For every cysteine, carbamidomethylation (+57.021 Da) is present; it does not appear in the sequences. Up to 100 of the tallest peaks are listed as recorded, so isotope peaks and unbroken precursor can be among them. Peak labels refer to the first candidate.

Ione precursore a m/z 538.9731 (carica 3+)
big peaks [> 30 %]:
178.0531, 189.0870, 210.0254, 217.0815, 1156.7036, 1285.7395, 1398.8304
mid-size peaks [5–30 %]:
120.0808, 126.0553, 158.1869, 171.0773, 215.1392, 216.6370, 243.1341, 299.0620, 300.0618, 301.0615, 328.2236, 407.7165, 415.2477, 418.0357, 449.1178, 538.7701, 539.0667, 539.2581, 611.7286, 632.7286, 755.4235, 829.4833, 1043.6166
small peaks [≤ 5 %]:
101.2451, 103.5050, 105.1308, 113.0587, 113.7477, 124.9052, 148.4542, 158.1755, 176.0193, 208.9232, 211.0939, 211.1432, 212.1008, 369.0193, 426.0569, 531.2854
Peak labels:
- a2, 189.0870
- LT internal, 215.1392
- b2, 217.0815
- EL internal, 243.1341
- LTL internal, 328.2236
- y7++, 415.2477
- y4, 531.2854
- y13-H2O++, 755.4235
- y7, 829.4833
- y9, 1043.6166
- y10, 1156.7036
- y11, 1285.7395
- y12, 1398.8304
Leading candidate: SELELTLGKLEQVR
Posterior probability: 0.90
PTMs: none
Molecular formula: C70H123N19O24
Mass error: -0.8 ppm
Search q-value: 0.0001
Organism: Homo sapiens
Neutral mass: 1613.897 Da
Order not shown by the fragments: S1-E2, T6-L7, G8-L10, E11-R14

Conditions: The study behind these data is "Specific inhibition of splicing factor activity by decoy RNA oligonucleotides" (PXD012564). The sample derives from Homo sapiens. Conditions of this sample: strain: HEK293; material: nuclear extract; extract: biotinylated RNA oligonucleotide pull-down. The enzyme used for digestion was trypsin. The instrument was Q Exactive. Note that fragments of known charge are reported as if singly charged.